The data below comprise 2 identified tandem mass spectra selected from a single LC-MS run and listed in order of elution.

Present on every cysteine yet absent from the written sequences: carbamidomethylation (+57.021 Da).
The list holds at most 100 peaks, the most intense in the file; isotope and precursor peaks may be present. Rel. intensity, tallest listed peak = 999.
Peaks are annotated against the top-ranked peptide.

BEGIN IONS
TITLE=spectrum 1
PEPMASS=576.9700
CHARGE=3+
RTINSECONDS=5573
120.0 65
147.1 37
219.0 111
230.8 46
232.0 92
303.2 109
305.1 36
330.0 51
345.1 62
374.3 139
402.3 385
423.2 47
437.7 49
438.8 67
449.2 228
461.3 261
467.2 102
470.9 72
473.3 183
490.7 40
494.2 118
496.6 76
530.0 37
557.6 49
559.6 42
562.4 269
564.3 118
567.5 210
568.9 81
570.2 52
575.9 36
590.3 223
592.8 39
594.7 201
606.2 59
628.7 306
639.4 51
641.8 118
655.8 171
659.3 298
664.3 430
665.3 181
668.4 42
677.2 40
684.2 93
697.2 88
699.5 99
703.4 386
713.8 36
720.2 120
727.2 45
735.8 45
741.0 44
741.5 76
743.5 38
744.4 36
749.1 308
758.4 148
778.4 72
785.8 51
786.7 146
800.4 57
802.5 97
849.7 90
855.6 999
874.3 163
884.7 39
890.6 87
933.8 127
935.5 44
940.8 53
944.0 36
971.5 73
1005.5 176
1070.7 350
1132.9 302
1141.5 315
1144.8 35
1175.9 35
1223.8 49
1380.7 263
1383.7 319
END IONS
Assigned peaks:
| m/z | ion |
|---|---|
| 345.1 | y3 |
| 473.3 | y5 |
| 659.3 | y7 |
| 758.4 | y8 |
| 855.6 | y9 |
| 494.2 | y10^2+ |
| 559.6 | y11^2+ |
| 743.5 | b7 |
| 874.3 | b8 |
| 437.7 | b8^2+ |
| 971.5 | b9 |
| 1070.7 | b10 |
| 564.3 | b11^2+ |
| 628.7 | b12^2+ |
| 749.1 | b15^2+ |
| 741.5 | y8-17 |
| 374.3 | a4 |
| 402.3 | y4 or b4 |
| 664.3 | b13^2+ or y13^2+ |
First choice: DTGKPIMMPVGEAGLGR
ID confidence: 99%
Runners-up: n/a
Formula: C73H125N21O23S2
Calculated mass: 1727.8699 Da
Mass error: +10.6 ppm
Share of listed intensity explained: 39%
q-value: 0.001

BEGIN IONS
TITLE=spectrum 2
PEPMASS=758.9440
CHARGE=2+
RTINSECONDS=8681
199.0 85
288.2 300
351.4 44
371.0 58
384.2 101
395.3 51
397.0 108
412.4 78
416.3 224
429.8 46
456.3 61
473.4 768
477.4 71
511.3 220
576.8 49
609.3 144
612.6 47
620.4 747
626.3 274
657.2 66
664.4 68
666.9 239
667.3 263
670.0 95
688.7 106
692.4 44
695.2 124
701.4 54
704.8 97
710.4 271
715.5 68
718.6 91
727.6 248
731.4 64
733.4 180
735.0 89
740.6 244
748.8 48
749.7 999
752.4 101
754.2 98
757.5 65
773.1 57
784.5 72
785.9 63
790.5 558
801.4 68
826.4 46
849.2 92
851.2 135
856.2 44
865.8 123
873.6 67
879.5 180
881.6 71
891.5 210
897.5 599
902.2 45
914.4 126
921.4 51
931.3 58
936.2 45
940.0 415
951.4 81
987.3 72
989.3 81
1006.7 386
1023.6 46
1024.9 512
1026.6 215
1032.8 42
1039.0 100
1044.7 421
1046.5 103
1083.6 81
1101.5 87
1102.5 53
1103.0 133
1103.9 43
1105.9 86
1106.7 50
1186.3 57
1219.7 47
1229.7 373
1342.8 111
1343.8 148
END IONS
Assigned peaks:
| m/z | ion |
|---|---|
| 288.2 | y2 |
| 416.3 | y3 |
| 473.4 | y4 |
| 620.4 | y5 |
| 733.4 | y6 |
| 790.5 | y7 |
| 891.5 | y8 |
| 1006.7 | y9 |
| 666.9 | y12^2+ |
| 412.4 | b4 |
| 511.3 | b5 |
| 626.3 | b6 |
| 784.5 | b8 |
| 897.5 | b9 |
| 1044.7 | b10 |
| 1101.5 | b11 |
| 1229.7 | b12 |
| 1342.8 | b13 |
| 456.3 | y4-17 |
| 715.5 | y6-18 |
| 873.6 | y8-18 |
| 395.3 | b4-17 |
| 609.3 | b6-17 |
| 710.4 | b7-17 |
| 879.5 | b9-18 |
| 1026.6 | b10-18 |
| 1083.6 | b11-18 |
| 384.2 | a4 |
| 749.7 | parent-18^2+ |
| 1102.5 | b11 13C |
First choice: ALNLVDTGLFGQLR
ID confidence: 98%
Runners-up: n/a
Formula: C68H113N19O20
Calculated mass: 1515.8409 Da
Mass error: +21.4 ppm
Share of listed intensity explained: 60%
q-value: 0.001

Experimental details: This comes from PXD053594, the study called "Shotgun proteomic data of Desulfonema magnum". Source species: Desulfonema magnum str. Montpellier. Cell pellets lysed in urea/thiourea buffer, reduced, alkylated, in-solution trypsin digest (1 µg); nanoLC trap-column with 25 cm C18 column, 240 min gradient; captive spray ESI, amaZon speed ETD ion trap, positive mode, top-20 MS/MS. Experimental condition: material: cells; medium: succinate; extract: whole-cell lysate, in-solution tryptic digest (shotgun). Proteins were subjected to digestion with trypsin. Instrument of acquisition: Bruker Daltonics amaZon series. Fragment tolerance: 0.5 m/z.